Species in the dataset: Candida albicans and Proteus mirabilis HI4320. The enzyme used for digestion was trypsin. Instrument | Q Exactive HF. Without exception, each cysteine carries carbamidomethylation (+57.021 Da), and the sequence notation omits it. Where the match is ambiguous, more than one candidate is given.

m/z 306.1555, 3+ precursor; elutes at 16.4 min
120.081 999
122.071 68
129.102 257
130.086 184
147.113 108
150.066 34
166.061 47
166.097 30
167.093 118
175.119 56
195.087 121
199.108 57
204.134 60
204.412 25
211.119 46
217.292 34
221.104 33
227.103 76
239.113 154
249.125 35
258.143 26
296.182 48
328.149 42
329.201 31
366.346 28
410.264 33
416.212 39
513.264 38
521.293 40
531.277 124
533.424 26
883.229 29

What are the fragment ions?
imm F at 120.081, y1-H2O at 129.102, y1-NH3 at 130.086, y1 at 147.113, internal-PE-CO at 199.108, y2 at 204.134, internal-TH-CO at 211.119, internal-TH-H2O at 221.104, internal-PE at 227.103, internal-TH at 239.113, b2 at 249.125, internal-PET at 328.149, y4-H2O at 416.212, y5-H2O at 513.264, y5 at 531.277

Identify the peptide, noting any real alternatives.
FTHPETGK
P(correct): 0.98